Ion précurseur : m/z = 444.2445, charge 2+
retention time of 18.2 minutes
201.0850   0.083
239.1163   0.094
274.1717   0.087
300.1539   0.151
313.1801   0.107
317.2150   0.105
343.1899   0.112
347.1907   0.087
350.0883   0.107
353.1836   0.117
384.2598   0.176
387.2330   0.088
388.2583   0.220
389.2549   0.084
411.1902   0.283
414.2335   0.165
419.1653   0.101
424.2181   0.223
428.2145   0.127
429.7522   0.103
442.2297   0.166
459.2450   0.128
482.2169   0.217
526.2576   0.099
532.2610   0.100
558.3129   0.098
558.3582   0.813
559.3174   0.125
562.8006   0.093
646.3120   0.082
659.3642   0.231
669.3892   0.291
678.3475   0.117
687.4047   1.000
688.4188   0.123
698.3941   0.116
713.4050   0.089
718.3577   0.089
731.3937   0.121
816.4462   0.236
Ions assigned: 317.22 is y3, 388.26 is y4, 558.36 is y6, 687.40 is y7, 816.45 is y8, 201.09 is b2, 669.39 is y7-H2O, 482.22 is b5-H2O, 300.15 is EGL internal
Rank 1: AEEGLAAVK
Estimated probability: 0.99
Modifications: none | Monoisotopic mass: 886.4760 Da | Precursor mass error: -1.7 ppm | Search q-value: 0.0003 | Neutral mass: 886.474 Da | Stretches of unproven order: G4-L5, A7-K9

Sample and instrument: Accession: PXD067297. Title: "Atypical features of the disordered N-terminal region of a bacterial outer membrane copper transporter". organism=Caulobacter vibrioides NA1000. Sample details: strain: NA1000; medium: PYE. Peptides were generated by digestion with trypsin. MS instrument: timsTOF Pro.